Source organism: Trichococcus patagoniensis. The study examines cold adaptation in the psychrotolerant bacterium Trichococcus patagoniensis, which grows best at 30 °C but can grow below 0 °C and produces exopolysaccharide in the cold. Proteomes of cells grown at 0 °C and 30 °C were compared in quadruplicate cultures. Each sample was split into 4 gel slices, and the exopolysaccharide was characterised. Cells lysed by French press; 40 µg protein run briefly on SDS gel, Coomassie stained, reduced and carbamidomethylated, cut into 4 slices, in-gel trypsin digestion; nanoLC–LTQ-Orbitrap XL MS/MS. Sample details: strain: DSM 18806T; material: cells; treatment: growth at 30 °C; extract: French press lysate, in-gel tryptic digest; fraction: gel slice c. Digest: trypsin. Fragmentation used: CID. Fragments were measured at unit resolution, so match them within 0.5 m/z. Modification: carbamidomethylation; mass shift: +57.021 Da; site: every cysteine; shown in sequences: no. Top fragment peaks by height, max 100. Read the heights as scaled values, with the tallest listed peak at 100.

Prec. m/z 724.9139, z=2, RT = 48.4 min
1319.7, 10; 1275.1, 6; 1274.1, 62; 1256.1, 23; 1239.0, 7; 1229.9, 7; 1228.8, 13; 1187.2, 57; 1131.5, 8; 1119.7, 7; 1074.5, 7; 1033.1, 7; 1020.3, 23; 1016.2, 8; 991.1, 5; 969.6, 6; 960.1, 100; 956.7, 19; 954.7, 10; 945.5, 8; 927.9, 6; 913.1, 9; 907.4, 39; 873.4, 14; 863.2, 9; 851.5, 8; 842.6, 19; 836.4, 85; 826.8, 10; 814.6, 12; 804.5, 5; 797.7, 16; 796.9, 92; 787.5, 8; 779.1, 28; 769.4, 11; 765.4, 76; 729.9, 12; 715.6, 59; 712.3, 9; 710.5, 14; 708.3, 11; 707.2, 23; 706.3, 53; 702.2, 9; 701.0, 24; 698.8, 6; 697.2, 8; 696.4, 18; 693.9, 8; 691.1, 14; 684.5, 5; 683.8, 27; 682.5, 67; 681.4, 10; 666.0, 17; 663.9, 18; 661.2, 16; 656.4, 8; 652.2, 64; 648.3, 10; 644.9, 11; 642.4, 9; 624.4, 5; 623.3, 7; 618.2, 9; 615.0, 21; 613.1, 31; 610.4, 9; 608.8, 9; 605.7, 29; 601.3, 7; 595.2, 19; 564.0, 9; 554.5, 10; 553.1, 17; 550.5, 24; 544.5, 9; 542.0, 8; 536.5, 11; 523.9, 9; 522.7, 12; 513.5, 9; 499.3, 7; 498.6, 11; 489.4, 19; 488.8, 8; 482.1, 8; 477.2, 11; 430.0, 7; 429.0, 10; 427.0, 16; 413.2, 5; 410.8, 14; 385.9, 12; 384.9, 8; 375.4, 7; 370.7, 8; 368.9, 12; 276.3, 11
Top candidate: LDTVIAAIYNISR [0.99]
PTMs: none; Elemental formula: C65H109N17O20; Precursor error: +6.7 ppm; Taxon: Trichococcus patagoniensis; Precursor neutral mass: 1447.813 Da; Order not shown by the fragments: L1-T3, Y9-N10, I11-R13
Matched peaks: 652.2 is y5+ | 765.4 is y6+ | 836.4 is y7+ | 907.4 is y8+ | 1020.3 is y9+ | 1119.7 is y10+ | 429.0 is b4+ | 542.0 is b5+ | 613.1 is b6+ | 684.5 is b7+ | 1074.5 is b10+ | 595.2 is b6-H2O+ | 715.6 is parent-H2O++